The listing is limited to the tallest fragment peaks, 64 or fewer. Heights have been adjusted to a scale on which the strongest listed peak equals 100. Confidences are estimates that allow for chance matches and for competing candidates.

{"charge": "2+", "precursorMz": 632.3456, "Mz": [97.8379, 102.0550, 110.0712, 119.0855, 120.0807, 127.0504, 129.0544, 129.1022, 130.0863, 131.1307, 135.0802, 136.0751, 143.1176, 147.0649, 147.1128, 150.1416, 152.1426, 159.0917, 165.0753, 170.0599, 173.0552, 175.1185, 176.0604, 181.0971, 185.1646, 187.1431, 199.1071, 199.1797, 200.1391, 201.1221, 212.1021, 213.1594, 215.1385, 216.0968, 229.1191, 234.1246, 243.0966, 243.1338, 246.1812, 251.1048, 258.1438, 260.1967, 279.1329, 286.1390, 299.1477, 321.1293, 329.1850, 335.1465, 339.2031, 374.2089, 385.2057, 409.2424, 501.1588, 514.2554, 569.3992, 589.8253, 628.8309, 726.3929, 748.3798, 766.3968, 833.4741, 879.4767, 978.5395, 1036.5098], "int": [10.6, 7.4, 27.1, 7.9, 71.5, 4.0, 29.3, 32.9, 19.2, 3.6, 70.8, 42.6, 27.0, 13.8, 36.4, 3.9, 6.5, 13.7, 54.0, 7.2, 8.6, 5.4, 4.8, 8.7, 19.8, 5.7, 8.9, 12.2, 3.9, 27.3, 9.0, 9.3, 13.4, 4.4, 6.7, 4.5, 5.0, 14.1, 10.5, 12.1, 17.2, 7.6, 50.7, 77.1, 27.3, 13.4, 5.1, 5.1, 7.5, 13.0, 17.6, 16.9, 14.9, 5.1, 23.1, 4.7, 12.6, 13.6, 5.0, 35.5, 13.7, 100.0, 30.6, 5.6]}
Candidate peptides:
1. GDIVLS[+27.9949]LEYVK | high
Modifications: formylation on S6
Formula: C58H94N12O19
Precursor error: +0.7 ppm
Intensity explained: 39%
Backbone bonds with an ion: 8 of 10
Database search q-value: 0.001
Neutral mass: 1262.677 Da
Residues the ladder does not order: G1-D2, S6-L7
Peak identities: E immonium = 102.0550, y1-H2O = 129.1022, y1-NH3 = 130.0863, Y immonium = 136.0751, y1 = 147.1128, b2 = 173.0552, y2 = 246.1812, a3 = 258.1438, b3 = 286.1390, b4 = 385.2057, y3 = 409.2424, b7 = 726.3929, y6-H2O = 748.3798, y6 = 766.3968, y7 = 879.4767, y8 = 978.5395

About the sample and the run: The sample was prepared from Flavobacterium johnsoniae. Sample details: strain: CJ1827 (streptomycin-resistant derivative of ATCC 17061); material: cell lysate; medium: Casitone Yeast Extract (CYE); extract: anti-GFP co-immunoprecipitation after DSSO cross-linking. Peptides were generated by digestion with trypsin. Measurements were performed with Q Exactive Plus as the instrument. The software merged each recognised isotope cluster into one peak at charge 1.